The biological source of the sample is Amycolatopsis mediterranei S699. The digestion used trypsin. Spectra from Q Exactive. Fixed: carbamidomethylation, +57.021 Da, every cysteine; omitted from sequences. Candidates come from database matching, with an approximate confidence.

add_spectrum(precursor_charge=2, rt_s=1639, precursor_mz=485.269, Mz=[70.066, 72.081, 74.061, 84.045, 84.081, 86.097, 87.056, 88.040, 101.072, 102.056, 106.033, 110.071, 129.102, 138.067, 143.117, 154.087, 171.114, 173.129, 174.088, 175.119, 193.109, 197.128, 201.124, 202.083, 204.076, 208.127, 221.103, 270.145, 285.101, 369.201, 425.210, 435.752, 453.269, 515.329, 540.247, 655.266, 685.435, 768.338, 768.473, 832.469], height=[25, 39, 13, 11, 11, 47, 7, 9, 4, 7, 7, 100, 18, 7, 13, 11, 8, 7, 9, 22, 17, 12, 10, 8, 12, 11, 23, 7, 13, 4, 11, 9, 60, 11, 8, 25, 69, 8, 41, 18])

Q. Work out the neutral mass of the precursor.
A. (m/z − 1.00728) × 2 = 968.523 Da.

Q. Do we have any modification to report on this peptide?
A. The answer is yes: oxidation on M2.

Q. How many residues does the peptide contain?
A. Number of residues: 9.

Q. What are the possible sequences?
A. HM[Oxidation]GLAVVAR (prob. 99%)

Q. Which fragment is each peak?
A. 175.12 y1 | 515.33 y5 | 685.44 y7 | 832.47 y8 | 285.10 b2 | 768.47 y8-CH4SO | 221.10 b2-CH4SO | 453.27 p-CH4SO++ | 143.12 internal-GL-CO | 171.11 internal-GL | 72.08 Imm-V | 86.10 Imm-L/I | 110.07 Imm-H